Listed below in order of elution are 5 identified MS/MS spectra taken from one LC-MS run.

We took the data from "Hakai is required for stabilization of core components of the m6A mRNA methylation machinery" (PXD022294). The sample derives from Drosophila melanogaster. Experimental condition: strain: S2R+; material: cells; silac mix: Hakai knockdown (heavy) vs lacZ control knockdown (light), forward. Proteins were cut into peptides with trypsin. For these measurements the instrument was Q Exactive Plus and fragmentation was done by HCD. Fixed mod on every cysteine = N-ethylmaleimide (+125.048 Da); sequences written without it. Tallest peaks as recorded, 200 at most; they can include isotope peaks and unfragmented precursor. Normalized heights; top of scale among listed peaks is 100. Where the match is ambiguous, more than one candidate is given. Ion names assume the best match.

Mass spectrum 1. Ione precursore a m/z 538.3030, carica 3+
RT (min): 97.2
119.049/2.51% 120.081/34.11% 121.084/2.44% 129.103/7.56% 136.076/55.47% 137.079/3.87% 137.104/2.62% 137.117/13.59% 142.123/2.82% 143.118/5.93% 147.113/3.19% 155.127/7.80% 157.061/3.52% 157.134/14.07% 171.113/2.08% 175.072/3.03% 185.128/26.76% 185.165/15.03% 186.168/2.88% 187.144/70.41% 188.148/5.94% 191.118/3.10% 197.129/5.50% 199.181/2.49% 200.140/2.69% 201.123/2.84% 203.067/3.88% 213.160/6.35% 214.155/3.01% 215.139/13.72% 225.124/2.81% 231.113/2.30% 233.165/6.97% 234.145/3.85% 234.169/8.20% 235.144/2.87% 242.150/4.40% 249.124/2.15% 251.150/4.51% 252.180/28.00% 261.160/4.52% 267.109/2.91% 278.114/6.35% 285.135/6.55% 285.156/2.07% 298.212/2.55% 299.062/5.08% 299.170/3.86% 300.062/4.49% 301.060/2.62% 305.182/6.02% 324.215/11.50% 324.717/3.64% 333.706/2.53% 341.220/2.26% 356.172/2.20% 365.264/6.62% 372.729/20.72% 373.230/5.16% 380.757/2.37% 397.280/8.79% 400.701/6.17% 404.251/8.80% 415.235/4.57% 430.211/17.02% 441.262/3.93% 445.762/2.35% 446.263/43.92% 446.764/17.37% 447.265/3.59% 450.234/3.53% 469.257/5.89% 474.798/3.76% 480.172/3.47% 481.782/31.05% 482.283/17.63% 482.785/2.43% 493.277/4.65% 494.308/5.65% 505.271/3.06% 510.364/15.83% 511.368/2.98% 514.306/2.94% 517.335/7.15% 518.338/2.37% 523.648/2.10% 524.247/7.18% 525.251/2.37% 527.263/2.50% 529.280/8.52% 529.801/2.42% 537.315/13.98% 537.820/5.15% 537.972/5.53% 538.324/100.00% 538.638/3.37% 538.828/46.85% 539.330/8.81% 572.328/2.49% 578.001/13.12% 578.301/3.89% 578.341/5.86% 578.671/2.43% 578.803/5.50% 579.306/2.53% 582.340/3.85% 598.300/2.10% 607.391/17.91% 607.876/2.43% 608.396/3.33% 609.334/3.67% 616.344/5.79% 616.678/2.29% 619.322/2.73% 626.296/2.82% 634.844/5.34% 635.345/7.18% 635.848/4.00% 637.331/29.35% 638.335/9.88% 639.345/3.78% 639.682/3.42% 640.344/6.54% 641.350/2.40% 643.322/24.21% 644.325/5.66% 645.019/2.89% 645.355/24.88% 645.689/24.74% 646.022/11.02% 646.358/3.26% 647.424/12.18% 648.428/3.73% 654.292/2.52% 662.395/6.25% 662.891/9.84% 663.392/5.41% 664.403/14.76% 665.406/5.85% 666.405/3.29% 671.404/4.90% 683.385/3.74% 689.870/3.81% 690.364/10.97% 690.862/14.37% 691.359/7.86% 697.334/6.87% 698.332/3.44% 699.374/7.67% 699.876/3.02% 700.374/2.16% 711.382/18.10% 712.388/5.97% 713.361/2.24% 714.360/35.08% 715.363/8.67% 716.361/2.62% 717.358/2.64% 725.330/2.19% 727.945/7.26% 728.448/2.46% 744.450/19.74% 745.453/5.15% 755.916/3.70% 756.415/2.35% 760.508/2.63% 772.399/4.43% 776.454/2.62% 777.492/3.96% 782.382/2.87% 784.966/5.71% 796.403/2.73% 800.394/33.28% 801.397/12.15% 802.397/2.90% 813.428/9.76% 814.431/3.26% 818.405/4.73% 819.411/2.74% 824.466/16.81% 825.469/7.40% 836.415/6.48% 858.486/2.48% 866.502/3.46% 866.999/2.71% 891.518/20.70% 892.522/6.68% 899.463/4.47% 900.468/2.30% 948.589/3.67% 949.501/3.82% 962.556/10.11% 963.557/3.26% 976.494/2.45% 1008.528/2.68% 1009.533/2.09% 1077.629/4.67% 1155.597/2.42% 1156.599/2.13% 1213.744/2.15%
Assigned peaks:
136.076	Y immonium
120.081	F immonium
481.782	y9-NH3++
482.283	y9-NH3++ isotope
664.403	y6
962.556	y9-NH3
404.251	y4
129.103	y1-H2O
517.335	y5
836.415	b7
305.182	y3
665.406	y6 isotope
818.405	b7-H2O
777.492	y7
137.079	Y immonium isotope
234.145	y2
949.501	b8
666.405	y6 2nd isotope
963.557	y9-NH3 isotope
147.113	y1
819.411	b7-H2O isotope
717.358	b6-H2O
121.084	F immonium isotope
482.785	y9-NH3++ 2nd isotope
518.338	y5 isotope
Proposed sequence: KVNYETTLFIVASK
Assignment confidence: 99%
Share of listed intensity explained: 15%; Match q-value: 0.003; Species: Drosophila melanogaster

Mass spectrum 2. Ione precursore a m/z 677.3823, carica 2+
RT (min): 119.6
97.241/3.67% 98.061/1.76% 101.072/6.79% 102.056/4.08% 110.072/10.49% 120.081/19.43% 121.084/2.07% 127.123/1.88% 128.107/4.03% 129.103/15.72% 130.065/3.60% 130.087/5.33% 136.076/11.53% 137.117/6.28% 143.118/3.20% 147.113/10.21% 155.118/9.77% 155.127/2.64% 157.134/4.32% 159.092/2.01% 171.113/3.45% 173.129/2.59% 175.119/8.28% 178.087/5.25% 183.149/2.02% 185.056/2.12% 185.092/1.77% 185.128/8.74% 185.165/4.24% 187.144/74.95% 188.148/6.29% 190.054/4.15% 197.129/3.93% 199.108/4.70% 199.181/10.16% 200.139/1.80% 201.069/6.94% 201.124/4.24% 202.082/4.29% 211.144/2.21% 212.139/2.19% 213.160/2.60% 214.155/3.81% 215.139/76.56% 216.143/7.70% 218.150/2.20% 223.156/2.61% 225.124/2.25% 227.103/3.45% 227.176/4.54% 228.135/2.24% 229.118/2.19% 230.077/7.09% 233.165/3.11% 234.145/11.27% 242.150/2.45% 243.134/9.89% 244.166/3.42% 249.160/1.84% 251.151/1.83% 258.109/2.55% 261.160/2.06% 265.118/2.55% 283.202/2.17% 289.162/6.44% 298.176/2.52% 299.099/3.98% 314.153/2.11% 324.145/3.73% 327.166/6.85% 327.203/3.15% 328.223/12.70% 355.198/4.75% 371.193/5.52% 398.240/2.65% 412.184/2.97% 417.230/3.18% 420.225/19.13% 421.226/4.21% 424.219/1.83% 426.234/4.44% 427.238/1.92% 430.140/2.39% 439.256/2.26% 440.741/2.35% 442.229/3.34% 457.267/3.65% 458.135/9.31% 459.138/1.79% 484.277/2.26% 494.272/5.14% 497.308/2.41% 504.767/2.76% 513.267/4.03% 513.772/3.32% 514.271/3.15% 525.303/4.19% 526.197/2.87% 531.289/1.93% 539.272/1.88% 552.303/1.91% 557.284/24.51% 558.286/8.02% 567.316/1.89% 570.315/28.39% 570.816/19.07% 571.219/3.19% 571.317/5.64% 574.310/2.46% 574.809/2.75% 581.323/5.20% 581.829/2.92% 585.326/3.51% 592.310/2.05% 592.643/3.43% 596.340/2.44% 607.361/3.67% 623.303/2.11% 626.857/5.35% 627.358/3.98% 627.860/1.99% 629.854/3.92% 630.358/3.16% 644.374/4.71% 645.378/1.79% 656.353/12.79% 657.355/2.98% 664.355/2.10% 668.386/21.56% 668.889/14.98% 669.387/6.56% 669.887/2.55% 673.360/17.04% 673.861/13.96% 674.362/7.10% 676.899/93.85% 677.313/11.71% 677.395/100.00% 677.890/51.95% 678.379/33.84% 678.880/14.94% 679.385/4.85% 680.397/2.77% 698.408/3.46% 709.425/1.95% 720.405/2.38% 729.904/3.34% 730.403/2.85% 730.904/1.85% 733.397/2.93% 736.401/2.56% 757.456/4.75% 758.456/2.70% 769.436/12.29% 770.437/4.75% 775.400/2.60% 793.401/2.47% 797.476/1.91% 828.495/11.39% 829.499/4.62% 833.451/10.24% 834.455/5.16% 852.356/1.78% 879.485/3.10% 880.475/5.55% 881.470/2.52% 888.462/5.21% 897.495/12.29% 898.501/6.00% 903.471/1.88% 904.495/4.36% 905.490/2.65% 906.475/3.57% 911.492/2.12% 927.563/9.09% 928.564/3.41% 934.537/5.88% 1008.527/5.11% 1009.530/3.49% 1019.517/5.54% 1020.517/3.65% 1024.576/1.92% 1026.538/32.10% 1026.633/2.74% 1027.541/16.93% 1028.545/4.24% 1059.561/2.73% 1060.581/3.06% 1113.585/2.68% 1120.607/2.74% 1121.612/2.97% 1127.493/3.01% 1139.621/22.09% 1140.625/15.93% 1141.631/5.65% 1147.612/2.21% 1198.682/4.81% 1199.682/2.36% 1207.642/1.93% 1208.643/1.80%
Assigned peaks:
215.139	b2
187.144	a2
1026.538	y8
570.315	y9++
557.284	y4
1139.621	y9
420.225	y3
570.816	y9++ isotope
1027.541	y8 isotope
1140.625	y9 isotope
129.103	y1-H2O
656.353	y5
328.223	b3
769.436	y6
897.495	y7
234.145	y2
110.072	H immonium
147.113	y1
199.181	LI-CO internal
243.134	IE internal
558.286	y4 isotope
216.143	b2 isotope
101.072	Q immonium
188.148	a2 isotope
898.501	y7 isotope
934.537	b8
1141.631	y9 2nd isotope
571.317	y9++ 2nd isotope
880.475	y7-NH3
371.193	IEQ internal
626.857	y10++
130.087	y1-NH3
1008.527	y8-H2O
770.437	y6 isotope
227.176	LI internal
185.165	LV-CO internal
1028.545	y8 2nd isotope
421.226	y3 isotope
102.056	E immonium
627.358	y10++ isotope
197.129	b2-H2O
214.155	QL-CO internal
324.145	HW internal
457.267	b4
585.326	b5
1009.530	y8-H2O isotope
698.408	b6
879.485	y7-H2O
657.355	y5 isotope
1121.612	y9-H2O
680.397	b6-H2O
504.767	y8-H2O++
1120.607	b9
213.160	LV internal
258.109	EQ internal
242.150	QL internal
440.741	y7-NH3++
439.256	b4-H2O
484.277	LIEQ internal
225.124	IE-H2O internal
159.092	W immonium
627.860	y10++ 2nd isotope
1207.642	b10
552.303	b9-NH3++
797.476	b7
567.316	b5-H2O
539.272	y4-H2O
1208.643	b10 isotope
Proposed sequence: TLIEQLVHWSK
Assignment confidence: 99%
Share of listed intensity explained: 43%; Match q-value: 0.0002; Species: Drosophila melanogaster

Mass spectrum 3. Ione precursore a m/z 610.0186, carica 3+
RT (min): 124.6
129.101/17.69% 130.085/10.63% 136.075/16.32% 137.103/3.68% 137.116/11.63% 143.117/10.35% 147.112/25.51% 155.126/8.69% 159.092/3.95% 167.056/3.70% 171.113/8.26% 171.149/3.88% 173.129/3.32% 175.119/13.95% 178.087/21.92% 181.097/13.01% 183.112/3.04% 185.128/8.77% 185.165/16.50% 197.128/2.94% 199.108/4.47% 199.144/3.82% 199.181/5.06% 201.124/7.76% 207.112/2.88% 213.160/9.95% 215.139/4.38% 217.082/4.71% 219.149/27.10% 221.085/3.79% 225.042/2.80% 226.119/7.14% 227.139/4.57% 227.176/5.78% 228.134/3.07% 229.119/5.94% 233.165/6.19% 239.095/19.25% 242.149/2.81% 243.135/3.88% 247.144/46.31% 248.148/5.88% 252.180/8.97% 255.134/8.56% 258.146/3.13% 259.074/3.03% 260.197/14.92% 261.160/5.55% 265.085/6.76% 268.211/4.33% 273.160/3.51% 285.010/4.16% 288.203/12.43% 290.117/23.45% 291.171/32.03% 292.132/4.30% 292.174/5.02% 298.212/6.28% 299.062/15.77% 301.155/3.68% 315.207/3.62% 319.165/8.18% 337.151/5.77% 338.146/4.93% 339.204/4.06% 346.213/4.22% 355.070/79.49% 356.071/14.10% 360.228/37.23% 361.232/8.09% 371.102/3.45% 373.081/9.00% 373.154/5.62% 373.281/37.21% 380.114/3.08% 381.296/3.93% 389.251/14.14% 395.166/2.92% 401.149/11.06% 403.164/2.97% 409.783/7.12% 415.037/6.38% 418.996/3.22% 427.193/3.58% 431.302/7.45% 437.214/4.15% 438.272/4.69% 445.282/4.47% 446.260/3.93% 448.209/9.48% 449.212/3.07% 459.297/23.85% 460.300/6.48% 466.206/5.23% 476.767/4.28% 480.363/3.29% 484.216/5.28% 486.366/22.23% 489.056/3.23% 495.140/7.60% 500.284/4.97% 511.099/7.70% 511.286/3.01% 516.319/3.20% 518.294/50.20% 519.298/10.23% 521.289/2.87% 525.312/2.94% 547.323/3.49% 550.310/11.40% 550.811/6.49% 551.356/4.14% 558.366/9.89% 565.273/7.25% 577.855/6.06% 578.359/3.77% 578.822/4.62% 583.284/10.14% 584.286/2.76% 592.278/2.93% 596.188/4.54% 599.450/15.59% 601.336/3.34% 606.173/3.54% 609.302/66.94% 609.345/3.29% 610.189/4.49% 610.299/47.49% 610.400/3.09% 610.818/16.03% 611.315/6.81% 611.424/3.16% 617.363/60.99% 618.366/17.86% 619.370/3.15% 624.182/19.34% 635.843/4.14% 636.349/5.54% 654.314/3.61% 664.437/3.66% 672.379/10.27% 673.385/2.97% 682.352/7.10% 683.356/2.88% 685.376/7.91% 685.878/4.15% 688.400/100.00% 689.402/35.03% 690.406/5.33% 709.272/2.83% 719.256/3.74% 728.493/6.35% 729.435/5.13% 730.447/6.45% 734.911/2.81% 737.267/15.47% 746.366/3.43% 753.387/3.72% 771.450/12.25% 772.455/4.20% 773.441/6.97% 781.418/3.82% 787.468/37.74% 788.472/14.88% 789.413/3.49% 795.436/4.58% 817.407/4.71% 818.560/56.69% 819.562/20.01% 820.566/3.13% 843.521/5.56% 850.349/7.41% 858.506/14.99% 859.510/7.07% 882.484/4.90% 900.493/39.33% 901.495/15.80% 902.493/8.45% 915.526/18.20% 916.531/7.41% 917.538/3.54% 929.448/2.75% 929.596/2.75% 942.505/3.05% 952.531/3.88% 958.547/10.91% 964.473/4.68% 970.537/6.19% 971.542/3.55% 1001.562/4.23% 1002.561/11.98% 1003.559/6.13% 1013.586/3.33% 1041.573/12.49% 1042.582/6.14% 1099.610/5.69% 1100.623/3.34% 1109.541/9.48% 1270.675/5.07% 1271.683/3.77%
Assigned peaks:
688.400	y6
617.363	y5
518.294	y4
247.144	b2
787.468	y7
360.228	b3
689.402	y6 isotope
219.149	a2
459.297	b4
915.526	y9
618.366	y5 isotope
858.506	y8
788.472	y7 isotope
389.251	y3
175.119	y1
1041.573	b12
288.203	y2
1002.561	y10
550.310	y11++
519.298	y4 isotope
558.366	b5
361.232	b3 isotope
685.376	y15++
431.302	a4
916.531	y9 isotope
859.510	y8 isotope
550.811	y11++ isotope
460.300	b4 isotope
970.537	b11
1042.582	b12 isotope
1003.559	y10 isotope
248.148	b2 isotope
1099.610	y11
636.349	y14++ isotope
690.406	y6 2nd isotope
729.435	b8
1270.675	y14
500.284	y4-H2O
578.822	y12++
685.878	y15++ isotope
635.843	y14++
952.531	b11-H2O
1271.683	y14 isotope
971.542	b11 isotope
917.538	y9 2nd isotope
1100.623	y11 isotope
1013.586	a12
619.370	y5 2nd isotope
228.134	GAV internal
734.911	y16++
242.149	AVA internal
Proposed sequence: VFIVVGGGPSGAVAVETIR
Assignment confidence: 99%
Share of listed intensity explained: 36%; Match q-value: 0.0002

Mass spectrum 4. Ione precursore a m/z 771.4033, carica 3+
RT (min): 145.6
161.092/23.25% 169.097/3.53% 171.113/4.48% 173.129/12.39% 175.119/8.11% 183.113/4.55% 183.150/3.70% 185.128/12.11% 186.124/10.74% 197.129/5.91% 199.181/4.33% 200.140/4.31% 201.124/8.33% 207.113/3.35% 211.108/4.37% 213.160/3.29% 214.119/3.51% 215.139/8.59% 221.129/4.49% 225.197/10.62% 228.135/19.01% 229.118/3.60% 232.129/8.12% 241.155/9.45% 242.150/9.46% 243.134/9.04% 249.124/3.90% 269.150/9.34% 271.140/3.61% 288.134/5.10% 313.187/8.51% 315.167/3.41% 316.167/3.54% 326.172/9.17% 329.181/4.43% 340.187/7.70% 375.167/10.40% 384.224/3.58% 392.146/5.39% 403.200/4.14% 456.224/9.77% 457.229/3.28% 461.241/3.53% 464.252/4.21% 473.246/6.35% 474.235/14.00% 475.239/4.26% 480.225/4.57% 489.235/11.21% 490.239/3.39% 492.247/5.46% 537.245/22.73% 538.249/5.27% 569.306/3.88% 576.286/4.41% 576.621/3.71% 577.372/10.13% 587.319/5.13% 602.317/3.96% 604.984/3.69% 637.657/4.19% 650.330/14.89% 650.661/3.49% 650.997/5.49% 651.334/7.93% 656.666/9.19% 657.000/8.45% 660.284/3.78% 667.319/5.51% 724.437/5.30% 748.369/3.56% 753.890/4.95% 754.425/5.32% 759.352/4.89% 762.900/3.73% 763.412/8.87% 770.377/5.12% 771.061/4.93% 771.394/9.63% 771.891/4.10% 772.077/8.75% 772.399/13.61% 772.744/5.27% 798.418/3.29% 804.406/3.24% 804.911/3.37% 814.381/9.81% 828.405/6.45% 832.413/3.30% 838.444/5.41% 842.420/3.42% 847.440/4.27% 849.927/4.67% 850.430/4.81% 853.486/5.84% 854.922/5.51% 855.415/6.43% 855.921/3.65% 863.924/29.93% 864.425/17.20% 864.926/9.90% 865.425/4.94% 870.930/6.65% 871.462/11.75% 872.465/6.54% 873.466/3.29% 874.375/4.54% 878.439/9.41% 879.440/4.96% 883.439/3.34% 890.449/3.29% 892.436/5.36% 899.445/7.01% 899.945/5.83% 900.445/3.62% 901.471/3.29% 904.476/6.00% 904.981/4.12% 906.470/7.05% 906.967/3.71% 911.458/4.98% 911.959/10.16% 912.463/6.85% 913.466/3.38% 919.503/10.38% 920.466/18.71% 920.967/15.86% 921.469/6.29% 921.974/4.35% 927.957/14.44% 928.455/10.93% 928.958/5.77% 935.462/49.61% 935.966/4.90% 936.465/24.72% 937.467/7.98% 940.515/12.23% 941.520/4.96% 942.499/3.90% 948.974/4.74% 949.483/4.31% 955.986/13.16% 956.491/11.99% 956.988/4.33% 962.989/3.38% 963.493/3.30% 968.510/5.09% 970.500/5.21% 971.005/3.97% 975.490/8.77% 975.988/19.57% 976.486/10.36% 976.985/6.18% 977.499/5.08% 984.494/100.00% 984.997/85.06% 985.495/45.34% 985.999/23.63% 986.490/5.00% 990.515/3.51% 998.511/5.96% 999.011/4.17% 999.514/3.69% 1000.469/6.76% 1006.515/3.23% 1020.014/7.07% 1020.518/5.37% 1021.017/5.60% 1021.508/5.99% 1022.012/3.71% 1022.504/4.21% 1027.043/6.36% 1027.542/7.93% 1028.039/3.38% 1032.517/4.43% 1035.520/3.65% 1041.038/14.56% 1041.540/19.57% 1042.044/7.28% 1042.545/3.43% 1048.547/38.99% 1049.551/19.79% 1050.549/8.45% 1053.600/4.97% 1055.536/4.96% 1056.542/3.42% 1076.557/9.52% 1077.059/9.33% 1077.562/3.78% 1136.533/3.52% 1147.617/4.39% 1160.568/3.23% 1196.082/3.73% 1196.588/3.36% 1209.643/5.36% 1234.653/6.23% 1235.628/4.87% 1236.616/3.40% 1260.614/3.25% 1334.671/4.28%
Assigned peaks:
984.494	b19++
984.997	b19++ isotope
985.495	b19++ 2nd isotope
863.924	b16++
985.999	b19++ 3rd isotope
161.092	y2
975.988	b19-NH3++
1041.540	b20++ isotope
228.135	b2
920.466	b17++
864.425	b16++ isotope
920.967	b17++ isotope
1041.038	b20++
955.986	b18++
956.491	b18++ isotope
976.486	b19-NH3++ isotope
911.959	b17-NH3++
864.926	b16++ 2nd isotope
1076.557	b21++
242.150	IAG internal
1077.059	b21++ isotope
975.490	b19-H2O++
313.187	QAI internal
232.129	y3
1042.044	b20++ 2nd isotope
912.463	b17-NH3++ isotope
828.405	b15++
855.415	b16-NH3++
921.469	b17++ 2nd isotope
976.985	b19-NH3++ 2nd isotope
854.922	b16-H2O++
911.458	b17-H2O++
865.425	b16++ 3rd isotope
759.352	b7
874.375	b8
329.181	b3
1032.517	b20-NH3++
211.108	b2-NH3
921.974	b17++ 3rd isotope
956.988	b18++ 2nd isotope
200.140	a2
660.284	b6
1077.562	b21++ 2nd isotope
855.921	b16-NH3++ isotope
271.140	AAQ internal
384.224	AQAI internal
214.119	y3-H2O
1042.545	b20++ 3rd isotope
Proposed sequence: LNTDTDVDVKHFAAQAIAGIAAA
Assignment confidence: 99%
Share of listed intensity explained: 39%; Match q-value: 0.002; Species: Drosophila melanogaster
Looks chimeric with: ASFSVLGDILGSAM(+15.99)R, charge 2, m/z 770.39; its peaks: y1 175.119, y4 480.225, b5 492.247, y5 537.245, y6 650.330, y7 763.412, y8 878.439, y9 935.462, y10 1048.547, y11 1147.617, y12 1234.653

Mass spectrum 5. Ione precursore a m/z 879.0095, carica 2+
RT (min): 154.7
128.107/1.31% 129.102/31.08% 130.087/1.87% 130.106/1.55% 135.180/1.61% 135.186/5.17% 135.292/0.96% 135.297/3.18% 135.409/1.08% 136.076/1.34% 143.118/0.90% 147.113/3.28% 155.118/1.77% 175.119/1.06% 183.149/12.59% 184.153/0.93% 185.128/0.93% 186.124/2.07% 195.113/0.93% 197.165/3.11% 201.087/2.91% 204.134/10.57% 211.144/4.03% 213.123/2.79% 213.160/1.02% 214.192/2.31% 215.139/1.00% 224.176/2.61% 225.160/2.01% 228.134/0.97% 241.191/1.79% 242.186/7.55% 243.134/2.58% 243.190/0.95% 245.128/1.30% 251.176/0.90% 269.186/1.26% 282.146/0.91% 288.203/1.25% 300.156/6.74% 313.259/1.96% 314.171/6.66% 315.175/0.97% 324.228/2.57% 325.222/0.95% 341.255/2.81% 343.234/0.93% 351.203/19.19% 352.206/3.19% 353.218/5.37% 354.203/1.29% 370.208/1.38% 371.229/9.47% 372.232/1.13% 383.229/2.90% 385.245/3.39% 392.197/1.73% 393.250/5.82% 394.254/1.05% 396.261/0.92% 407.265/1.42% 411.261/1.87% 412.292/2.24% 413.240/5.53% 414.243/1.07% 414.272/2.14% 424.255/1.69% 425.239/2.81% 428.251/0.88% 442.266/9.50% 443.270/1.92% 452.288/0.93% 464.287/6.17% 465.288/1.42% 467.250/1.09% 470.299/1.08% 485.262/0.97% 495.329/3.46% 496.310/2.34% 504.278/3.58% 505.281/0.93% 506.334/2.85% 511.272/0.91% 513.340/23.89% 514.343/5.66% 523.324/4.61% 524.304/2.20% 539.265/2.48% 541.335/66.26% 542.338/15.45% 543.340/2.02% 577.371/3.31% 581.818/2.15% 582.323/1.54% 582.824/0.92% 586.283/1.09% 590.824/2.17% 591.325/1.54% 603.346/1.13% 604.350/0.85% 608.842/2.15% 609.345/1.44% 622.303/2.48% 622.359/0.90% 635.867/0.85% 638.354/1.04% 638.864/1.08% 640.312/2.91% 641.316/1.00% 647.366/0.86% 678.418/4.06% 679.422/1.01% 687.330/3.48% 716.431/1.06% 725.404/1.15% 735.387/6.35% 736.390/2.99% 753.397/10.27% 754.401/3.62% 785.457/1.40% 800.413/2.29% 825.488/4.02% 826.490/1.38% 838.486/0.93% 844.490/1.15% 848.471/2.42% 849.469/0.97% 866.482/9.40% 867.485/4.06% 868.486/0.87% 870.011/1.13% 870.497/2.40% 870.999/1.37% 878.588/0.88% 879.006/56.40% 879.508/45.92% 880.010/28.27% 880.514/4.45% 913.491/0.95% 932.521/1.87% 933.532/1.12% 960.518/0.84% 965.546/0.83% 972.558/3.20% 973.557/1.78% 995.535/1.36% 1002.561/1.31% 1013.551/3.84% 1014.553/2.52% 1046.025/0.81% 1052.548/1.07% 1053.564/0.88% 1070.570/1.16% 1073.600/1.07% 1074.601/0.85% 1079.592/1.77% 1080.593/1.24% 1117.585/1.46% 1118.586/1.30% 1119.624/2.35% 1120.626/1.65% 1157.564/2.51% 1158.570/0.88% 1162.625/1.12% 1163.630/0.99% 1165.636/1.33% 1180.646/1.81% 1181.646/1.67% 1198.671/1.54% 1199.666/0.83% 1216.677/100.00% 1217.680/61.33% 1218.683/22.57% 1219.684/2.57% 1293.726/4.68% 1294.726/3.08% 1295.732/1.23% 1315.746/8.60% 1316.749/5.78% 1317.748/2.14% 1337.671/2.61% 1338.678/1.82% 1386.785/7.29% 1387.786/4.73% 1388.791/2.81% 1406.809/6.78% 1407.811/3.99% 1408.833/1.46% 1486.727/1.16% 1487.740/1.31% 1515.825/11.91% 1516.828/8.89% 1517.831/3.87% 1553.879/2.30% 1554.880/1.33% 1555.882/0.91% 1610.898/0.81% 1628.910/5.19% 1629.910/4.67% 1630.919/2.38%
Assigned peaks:
1216.677	y10
541.335	b5
1217.680	y10 isotope
879.006	precursor++
879.508	precursor++ isotope
129.102	y1-H2O
880.010	precursor++ 2nd isotope
513.340	a5
1218.683	y10 2nd isotope
351.203	y3
542.338	b5 isotope
1515.825	y13
204.134	y2
753.397	PFFFTL internal
442.266	b4
371.229	b3
1516.828	y13 isotope
1315.746	y11
242.186	b2
1386.785	y12
1406.809	b12
300.156	EAV internal
314.171	LEA internal
464.287	y4
1316.749	y11 isotope
514.343	a5 isotope
413.240	LEAV internal
353.218	b3-H2O
1628.910	y14
1387.786	y12 isotope
1293.726	b11
1629.910	y14 isotope
523.324	b5-H2O
880.514	precursor++ 3rd isotope
678.418	y6
825.488	y7
1407.811	b12 isotope
1517.831	y13 2nd isotope
754.401	PFFFTL internal isotope
577.371	y5
147.113	y1
972.558	y8
352.206	y3 isotope
1294.726	b11 isotope
201.087	EA internal
640.312	PFFFT internal
425.239	b4-NH3
1388.791	y12 2nd isotope
224.176	b2-H2O
243.134	LE internal
1219.684	y10 3rd isotope
539.265	PFFF internal
870.497	precursor-NH3++
1630.919	y14 2nd isotope
1119.624	y9
214.192	a2
1553.879	b13
524.304	b5-NH3
590.824	b10++
581.818	b10-H2O++
608.842	y10++
1317.748	y11 2nd isotope
414.272	a4
186.124	y2-H2O
543.340	b5 2nd isotope
225.160	b2-NH3
443.270	b4 isotope
130.087	y1-NH3
932.521	b8
1180.646	b10
973.557	y8 isotope
1079.592	b9
392.197	PFF internal
424.255	b4-H2O
1181.646	b10 isotope
1120.626	y9 isotope
130.106	y1-H2O isotope
582.323	b10-H2O++ isotope
591.325	b10++ isotope
1198.671	y10-H2O
609.345	y10++ isotope
465.288	y4 isotope
785.457	b7
826.490	y7 isotope
870.999	precursor-NH3++ isotope
1554.880	b13 isotope
245.128	PF internal
354.203	b3-NH3
1080.593	b9 isotope
1295.732	b11 2nd isotope
372.232	b3 isotope
933.532	b8 isotope
1162.625	b10-H2O
414.243	LEAV internal isotope
638.354	b11-H2O++
679.422	y6 isotope
641.316	PFFFT internal isotope
215.139	TL internal
1163.630	b10-H2O isotope
315.175	LEA internal isotope
243.190	b2 isotope
343.234	a3
582.824	b10-H2O++ 2nd isotope
1555.882	b13 2nd isotope
282.146	EAV-H2O internal
647.366	b11++
1199.666	y10-H2O isotope
1610.898	b14
Proposed sequence: KLEAVPFFFTLIFGK
Assignment confidence: 99%
Share of listed intensity explained: 81%; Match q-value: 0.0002